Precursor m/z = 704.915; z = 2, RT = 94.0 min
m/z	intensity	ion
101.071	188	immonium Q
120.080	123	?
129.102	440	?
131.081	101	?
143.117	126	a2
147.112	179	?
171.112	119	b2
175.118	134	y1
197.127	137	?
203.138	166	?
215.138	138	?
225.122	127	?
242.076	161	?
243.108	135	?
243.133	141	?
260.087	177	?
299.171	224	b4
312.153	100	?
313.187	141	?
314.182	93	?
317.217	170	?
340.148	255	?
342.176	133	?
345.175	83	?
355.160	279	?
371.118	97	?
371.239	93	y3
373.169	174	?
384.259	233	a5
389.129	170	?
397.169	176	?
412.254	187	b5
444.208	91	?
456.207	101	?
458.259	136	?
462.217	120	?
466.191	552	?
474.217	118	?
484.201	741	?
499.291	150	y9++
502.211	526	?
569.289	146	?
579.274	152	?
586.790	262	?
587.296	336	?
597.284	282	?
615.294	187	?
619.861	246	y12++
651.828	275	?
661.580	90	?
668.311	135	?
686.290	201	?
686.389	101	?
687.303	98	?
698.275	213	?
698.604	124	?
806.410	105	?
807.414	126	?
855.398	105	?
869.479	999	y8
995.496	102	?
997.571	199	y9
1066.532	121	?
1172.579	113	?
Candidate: AVAGLKPSQSVPVR (prob. 0.90)
Monoisotopic mass: 1407.8198 Da
Intensity explained: 23%

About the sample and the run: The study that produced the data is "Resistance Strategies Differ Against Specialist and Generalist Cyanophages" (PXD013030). Sample conditions: organism: Synechococcus; treatment: cyanophage infection. The proteins had been digested by trypsin. The instrument was Q Exactive, and the fragmentation method was HCD.